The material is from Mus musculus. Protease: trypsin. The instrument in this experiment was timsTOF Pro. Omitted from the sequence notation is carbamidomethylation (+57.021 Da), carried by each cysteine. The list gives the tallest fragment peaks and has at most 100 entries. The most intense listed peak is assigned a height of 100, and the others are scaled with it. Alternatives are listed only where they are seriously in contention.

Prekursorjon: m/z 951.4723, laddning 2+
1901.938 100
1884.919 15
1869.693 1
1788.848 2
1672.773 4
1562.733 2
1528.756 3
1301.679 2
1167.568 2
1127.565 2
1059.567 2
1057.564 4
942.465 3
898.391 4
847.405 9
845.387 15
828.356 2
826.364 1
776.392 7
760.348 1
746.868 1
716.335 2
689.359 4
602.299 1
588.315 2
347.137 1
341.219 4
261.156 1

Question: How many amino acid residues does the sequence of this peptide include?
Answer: A total of 17 residues.

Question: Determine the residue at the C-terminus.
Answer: K = lysine.

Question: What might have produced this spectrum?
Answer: IVQTCNEPLASTNNVNK
Confidence: 0.99
Close rivals: none in contention

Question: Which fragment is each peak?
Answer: 261.156: y2, 341.219: b3, 588.315: y5, 602.299: b5, 689.359: y6, 716.335: b6, 776.392: y7, 828.356: b7-NH3, 845.387: b7, 942.465: precursor-H2O++, 1057.564: y10, 1672.773: y15-NH3, 1788.848: y16, 1901.938: precursor

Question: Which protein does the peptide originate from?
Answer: Plexin-A4 (Plxna4, Q80UG2), residues 99 to 115.

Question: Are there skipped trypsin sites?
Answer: Zero.